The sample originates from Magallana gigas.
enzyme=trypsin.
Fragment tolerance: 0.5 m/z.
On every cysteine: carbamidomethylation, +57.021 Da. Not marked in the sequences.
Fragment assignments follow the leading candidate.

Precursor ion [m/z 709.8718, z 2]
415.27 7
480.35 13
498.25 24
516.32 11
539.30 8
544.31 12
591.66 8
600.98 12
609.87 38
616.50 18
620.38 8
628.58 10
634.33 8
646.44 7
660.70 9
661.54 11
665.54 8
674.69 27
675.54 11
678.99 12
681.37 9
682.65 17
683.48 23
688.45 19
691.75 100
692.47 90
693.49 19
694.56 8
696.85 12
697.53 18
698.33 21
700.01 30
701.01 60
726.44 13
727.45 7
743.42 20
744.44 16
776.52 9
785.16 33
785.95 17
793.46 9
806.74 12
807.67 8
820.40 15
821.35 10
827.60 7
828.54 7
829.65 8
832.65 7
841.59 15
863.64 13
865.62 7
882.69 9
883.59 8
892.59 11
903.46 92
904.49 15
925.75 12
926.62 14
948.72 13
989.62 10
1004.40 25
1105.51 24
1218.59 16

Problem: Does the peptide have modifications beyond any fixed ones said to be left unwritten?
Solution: Negative.

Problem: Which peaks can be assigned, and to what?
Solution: 620.38 = y6 | 903.46 = y8 +PW | 1004.40 = y9 +T | 1105.51 = y10 +T | 1218.59 = y11 +L | 609.87 = y11^2 | 415.27 = b4 | 516.32 = b5 +T | 498.25 = b5-H2O | 701.01 = parent-H2O^2 | 904.49 = y8 M+1

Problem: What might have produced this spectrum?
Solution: SILTTPWVEMGGK
P(correct): 99%

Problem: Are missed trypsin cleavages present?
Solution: Missed sites: 0.

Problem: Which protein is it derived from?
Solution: Oxysterol-binding protein (A0A8W8NU32), residues 534 to 546 (other genes whose proteins hold it: 2).